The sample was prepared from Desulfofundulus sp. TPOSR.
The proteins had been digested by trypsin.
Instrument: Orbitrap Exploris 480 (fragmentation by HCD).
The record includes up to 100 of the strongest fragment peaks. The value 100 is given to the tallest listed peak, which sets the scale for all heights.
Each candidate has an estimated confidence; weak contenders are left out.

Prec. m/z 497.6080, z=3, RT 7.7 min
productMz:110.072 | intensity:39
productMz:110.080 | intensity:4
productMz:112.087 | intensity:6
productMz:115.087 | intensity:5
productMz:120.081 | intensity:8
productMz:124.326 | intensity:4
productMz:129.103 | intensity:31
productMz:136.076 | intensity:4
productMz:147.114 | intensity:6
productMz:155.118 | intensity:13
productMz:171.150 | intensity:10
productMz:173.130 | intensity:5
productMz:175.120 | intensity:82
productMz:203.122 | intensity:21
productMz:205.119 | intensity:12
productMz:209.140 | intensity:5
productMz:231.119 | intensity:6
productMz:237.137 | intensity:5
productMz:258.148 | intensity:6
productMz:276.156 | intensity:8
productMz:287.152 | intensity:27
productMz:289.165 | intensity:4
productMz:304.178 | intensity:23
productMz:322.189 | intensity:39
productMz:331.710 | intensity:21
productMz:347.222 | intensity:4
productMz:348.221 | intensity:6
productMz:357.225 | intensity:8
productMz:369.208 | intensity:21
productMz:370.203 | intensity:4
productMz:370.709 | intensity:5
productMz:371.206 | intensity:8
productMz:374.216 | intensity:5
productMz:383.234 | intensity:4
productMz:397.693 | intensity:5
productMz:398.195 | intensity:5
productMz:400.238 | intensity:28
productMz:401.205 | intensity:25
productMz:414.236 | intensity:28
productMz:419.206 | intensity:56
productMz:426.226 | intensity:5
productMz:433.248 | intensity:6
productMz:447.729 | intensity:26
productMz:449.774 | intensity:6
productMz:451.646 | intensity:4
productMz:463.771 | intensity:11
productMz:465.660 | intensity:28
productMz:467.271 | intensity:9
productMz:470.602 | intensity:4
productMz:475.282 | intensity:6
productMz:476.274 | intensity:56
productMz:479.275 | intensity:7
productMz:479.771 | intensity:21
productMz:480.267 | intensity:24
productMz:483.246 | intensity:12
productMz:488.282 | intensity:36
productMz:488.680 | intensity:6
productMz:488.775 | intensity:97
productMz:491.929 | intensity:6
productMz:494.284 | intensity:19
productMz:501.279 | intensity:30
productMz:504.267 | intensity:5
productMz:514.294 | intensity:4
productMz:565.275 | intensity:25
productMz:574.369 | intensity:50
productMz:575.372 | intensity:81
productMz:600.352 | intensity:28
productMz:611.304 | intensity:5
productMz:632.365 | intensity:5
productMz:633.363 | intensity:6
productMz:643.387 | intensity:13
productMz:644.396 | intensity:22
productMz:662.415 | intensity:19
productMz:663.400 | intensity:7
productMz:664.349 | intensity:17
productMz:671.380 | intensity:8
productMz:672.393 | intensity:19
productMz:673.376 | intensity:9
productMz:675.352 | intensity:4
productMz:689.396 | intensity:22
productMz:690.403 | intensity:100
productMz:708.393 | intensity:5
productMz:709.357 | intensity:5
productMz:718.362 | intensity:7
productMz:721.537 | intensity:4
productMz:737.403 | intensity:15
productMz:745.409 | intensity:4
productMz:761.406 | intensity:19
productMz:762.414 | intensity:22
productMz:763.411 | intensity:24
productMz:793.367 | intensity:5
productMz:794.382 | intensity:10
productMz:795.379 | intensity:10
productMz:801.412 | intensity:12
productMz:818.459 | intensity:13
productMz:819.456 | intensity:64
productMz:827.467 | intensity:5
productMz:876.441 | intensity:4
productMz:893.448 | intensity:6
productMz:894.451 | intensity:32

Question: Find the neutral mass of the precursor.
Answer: Neutral mass = 3 × (m/z − 1.00728) = 1489.802 Da.

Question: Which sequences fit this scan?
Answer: SIRHPVHVTM[Oxidation]AAR
Reliability: 99%
Competing matches: none close

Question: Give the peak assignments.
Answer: 175.120 [y(1)]; 565.275 [y(5)]; 664.349 [y(6)]; 801.412 [y(7)]; 401.205 [y(7)^2]; 357.225 [b(3)]; 494.284 [b(4)]; 690.403 [b(6)]; 827.467 [b(7)]; 414.236 [b(7)^2]; 463.771 [b(8)^2]; 514.294 [b(9)^2]; 501.279 [y(5)-CH4SO]; 737.403 [y(7)-CH4SO]; 369.208 [y(7)-CH4SO^2]; 476.274 [b(4)-H2O]; 672.393 [b(6)-H2O]; 673.376 [b(6)-NH3]; 173.130 [a(2)]; 662.415 [a(6)]; 491.929 [prec-NH3^3]; 110.072 [immonium H]; 112.087 [immonium R-NH3]

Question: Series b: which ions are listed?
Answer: b3, b4, b6, b7, b8 and b9.

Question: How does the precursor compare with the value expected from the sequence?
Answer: Against the calculated m/z of 497.6051, the error is +5.7 ppm.

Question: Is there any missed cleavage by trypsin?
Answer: Missed sites: 1, after R3.